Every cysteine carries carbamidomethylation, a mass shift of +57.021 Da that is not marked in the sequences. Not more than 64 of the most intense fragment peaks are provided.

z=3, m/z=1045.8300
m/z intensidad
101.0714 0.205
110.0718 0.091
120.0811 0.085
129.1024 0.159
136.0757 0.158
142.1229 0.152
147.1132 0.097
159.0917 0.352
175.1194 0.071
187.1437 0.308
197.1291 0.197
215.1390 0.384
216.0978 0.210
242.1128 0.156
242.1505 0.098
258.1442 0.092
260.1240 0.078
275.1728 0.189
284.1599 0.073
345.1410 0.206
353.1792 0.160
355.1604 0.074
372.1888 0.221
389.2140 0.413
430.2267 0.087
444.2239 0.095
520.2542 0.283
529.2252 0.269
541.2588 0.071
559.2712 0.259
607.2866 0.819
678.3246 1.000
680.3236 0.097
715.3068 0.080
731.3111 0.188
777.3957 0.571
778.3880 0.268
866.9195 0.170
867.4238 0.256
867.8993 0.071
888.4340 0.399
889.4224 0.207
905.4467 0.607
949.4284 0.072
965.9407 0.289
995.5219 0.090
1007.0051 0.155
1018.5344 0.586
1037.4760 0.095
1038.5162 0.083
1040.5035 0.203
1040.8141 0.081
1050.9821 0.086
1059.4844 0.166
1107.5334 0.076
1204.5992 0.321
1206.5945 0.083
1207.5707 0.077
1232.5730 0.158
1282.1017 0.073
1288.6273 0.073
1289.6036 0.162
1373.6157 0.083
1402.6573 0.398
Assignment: ITSQEISAAHSYNPSTNEWLQVASMNQK selected as M+1
Estimated confidence: 0.45
Other possibilities: ITSQEISAAHSYNPSTN(+0.98)EWLQVASMNQK (0.40); ITSQEISAAHSYN(+0.98)PSTNEWLQVASMNQK (0.05)
Source protein: Kelch-like protein 42 (KLHL42, Q9P2K6)
Residues: 263-290
Protein's organism: Homo sapiens
Neutral mass: 3134.468 Da (M+1 peak)
Peak identities (first sequence): Q immonium at 101.0714, H immonium at 110.0718, y1-H2O at 129.1024, Y immonium at 136.0757, y1 at 147.1132, W immonium at 159.0917, a2 at 187.1437, b2-H2O at 197.1291, b2 at 215.1390, int(SQ) at 216.0978, int(LQ) at 242.1505, y2-NH3 at 258.1442, y2 at 275.1728, b3-H2O at 284.1599, int(SQE) at 345.1410, y3-NH3 at 372.1888, y3 at 389.2140, b4 at 430.2267, y8-H2O^2 at 444.2239, y4 at 520.2542, int(PSTNE) at 529.2252, b5-H2O at 541.2588, b5 at 559.2712, y5 at 607.2866, y6 at 678.3246, int(PSTNEW) at 715.3068, y7 at 777.3957, y15^2 at 866.9195, y15^2 M+1 at 867.4238, y8-NH3 at 888.4340, y8 at 905.4467, b18^2 at 965.9407, y9 at 1018.5344, b10 at 1038.5162, b11-H2O at 1107.5334, y10 at 1204.5992, b12 at 1288.6273, b13 at 1402.6573

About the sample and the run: The analysed material came from Homo sapiens. Sample details: material: prostate tissue, FFPE radical prostatectomy; method: Super-SILAC spike-in standard, Q Exactive; extract: whole cell protein extract, FASP digest, SAX fractionation. Proteolysis was carried out with trypsin. The data were collected using HCD fragmentation.